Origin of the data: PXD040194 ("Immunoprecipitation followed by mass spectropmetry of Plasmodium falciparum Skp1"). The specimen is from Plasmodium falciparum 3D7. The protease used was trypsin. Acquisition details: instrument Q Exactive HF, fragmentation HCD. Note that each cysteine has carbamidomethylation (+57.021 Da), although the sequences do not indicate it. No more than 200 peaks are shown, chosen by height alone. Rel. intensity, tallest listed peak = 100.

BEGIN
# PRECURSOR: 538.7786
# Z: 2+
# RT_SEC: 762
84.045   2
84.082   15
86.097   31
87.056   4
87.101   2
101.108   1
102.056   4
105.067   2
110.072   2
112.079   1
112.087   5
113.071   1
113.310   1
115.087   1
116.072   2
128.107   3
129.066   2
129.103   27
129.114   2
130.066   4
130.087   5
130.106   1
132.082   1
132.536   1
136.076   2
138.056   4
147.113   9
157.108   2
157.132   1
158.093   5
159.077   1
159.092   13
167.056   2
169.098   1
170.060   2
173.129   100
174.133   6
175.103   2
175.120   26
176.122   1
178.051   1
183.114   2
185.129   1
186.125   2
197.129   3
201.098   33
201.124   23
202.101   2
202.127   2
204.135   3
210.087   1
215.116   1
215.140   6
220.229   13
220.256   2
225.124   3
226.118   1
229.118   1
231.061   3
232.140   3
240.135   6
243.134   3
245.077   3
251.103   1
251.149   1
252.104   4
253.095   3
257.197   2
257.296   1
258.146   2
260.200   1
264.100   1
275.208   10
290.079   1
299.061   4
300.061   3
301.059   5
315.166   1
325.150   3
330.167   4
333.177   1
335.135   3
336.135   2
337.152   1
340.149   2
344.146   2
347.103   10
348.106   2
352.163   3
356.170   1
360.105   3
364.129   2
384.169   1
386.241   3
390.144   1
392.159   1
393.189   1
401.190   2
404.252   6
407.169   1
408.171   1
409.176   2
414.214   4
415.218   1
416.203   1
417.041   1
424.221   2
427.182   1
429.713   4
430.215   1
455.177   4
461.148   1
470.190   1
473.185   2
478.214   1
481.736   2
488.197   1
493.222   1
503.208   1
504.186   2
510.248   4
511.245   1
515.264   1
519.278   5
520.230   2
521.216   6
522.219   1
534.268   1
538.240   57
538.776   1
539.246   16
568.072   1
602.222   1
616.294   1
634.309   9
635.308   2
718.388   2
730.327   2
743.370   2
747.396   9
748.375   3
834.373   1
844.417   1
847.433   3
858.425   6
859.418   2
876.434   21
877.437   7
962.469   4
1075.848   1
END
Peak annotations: y1 +K (147.113); y2 +K (275.208); y3 +E (404.252); y4 +D (519.278); y5 +D (634.309); y6 +I (747.396); y7 +E (876.434); b2 +SI (201.124); b3 +E (330.167); y1-H2O (129.103); y1-NH3 (130.087); y2-H2O (257.197); y3-H2O (386.241); y5-H2O (616.294); y7-H2O (858.425); y7-H2O++ (429.713); b2-H2O (183.114); a2 (173.129); p++ (538.776); int(IE-CO) (215.140); int(IE-H2O) (225.124); int(ID) (229.118); int(DD) (231.061); int(EK-H2O) (240.135); int(IE) (243.134); int(DE) (245.077); int(EK) (258.146); int(IDD) (344.146); int(DDE) (360.105); int(DDEK) (488.197); imm. E-H2O (84.045); imm. K-NH3 (84.082); imm. L/I (86.097); imm. K (101.108); imm. E (102.056); imm. L/I isotope (87.101); a2 isotope (174.133); b2 isotope (202.127); y7-H2O++ isotope (430.215); y5 isotope (635.308); y7 isotope (877.437)
Sequences that fit:
1. SIEIDDEKK 99%
Modifications: none | Elemental formula: C45H77N11O19 | Calculated mass: 1075.5397 Da | Precursor error: +2.7 ppm | Protein match: 40S ribosomal protein S6 (PF3D7_1342000, Q8IDR9) | Protein positions: 15-23 | Species: Plasmodium falciparum | Precursor neutral mass: 1075.543 Da | Order taken from the database: S1-I2